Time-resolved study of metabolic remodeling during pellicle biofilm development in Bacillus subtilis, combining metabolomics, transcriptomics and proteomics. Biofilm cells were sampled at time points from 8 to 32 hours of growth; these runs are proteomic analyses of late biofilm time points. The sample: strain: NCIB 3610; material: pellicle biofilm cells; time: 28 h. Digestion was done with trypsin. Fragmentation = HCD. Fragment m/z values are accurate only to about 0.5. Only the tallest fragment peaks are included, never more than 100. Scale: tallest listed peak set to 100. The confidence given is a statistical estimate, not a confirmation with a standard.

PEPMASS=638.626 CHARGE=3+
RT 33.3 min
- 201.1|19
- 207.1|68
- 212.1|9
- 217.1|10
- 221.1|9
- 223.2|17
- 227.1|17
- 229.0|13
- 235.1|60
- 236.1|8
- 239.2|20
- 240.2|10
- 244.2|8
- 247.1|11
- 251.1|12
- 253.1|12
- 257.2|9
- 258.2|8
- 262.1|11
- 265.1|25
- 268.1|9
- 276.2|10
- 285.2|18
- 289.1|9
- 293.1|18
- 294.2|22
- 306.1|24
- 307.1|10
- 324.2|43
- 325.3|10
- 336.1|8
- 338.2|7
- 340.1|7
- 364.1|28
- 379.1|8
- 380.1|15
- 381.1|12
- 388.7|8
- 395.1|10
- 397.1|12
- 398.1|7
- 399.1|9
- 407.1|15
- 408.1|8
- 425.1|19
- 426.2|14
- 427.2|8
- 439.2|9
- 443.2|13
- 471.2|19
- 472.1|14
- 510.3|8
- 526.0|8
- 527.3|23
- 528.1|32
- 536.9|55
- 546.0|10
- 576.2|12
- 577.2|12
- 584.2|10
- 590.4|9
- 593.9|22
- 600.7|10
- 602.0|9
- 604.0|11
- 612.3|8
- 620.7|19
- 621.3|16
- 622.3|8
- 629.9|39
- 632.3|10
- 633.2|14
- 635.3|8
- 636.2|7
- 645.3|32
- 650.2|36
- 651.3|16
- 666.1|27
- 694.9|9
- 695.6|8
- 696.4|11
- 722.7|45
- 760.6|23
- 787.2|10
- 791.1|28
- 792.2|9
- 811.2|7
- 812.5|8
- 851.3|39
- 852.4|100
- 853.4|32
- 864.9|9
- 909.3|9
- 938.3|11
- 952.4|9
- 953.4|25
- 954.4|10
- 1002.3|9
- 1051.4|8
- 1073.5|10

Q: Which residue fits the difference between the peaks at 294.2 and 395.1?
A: Peak-to-peak difference 100.9; matches threonine (T), residue mass 101.0.

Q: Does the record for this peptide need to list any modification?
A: No, none to report.

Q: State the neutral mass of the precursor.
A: 1912.856 Da, i.e. (m/z − 1.00728) × 3.

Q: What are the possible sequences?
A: DAFHIYDRDEQETFK
Probability: 90%

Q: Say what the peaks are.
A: 276.2 -> y2-H2O, 294.2 -> y2, 306.1 -> a3, 395.1 -> y3, 471.2 -> b4, 528.1 -> y12+++, 584.2 -> b5 or y9++, 666.1 -> y10++, 722.7 -> y11++, 760.6 -> b12++, 791.1 -> y12++, 811.2 -> b13++

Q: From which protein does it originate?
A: Uncharacterized protein YxjI (yxjI, P94352), residues 15 to 29.